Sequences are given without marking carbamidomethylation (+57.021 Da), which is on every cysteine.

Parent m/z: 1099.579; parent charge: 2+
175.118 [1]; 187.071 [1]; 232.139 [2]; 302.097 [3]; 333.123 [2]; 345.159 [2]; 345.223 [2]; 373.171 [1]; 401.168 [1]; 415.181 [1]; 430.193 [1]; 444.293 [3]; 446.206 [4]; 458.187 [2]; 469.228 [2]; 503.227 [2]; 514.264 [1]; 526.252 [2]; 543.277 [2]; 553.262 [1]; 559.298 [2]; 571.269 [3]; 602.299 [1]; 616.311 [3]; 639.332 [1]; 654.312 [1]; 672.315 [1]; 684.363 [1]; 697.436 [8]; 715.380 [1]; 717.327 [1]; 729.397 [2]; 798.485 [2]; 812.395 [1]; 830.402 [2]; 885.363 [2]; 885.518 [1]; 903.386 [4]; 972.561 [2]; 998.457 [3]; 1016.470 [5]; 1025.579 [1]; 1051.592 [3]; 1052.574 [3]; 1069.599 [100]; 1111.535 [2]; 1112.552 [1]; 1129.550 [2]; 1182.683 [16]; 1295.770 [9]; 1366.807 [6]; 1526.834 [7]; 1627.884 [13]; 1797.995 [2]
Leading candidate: GEDVGITCALIPSSTPGVVLGR (99%)
Modifications: only the fixed ones
Calculated monoisotopic mass: 2197.1413 Da
Share of listed intensity explained: 89%
From protein: Acyl-coenzyme A dehydrogenase (B9G79_08260, A0A1Z3N7Y6)
Species: Bdellovibrio bacteriovorus
Assignments: y1 = 175.12 | y2 = 232.14 | y3 = 345.22 | y4 = 444.29 | y7 = 697.44 | y8 = 798.49 | y9 = 885.52 | y11 = 1069.60 | y12 = 1182.68 | y13 = 1295.77 | y14 = 1366.81 | y15 = 1526.83 | y16 = 1627.88 | y18 = 1798.00 | b2 = 187.07 | b3 = 302.10 | b4 = 401.17 | b5 = 458.19 | b6 = 571.27 | b7 = 672.32 | b9 = 903.39 | b10 = 1016.47 | b11 = 1129.55 | y11-H2O = 1051.59 | y11-NH3 = 1052.57 | b6-H2O = 553.26 | b7-H2O = 654.31 | b9-H2O = 885.36 | b10-H2O = 998.46 | b11-H2O = 1111.54 | a4 = 373.17 | a5 = 430.19 | a6 = 543.28 | internal TCA = 333.12 | internal CAL = 345.16 | internal ITCA = 446.21

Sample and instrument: Sample details: organism: Bdellovibrio bacteriovorus; material: cells; extract: whole cell extract; method: Q Exactive, HCD, 120 min gradient. Proteolytic enzyme: trypsin. Tandem mass spectra were obtained by HCD.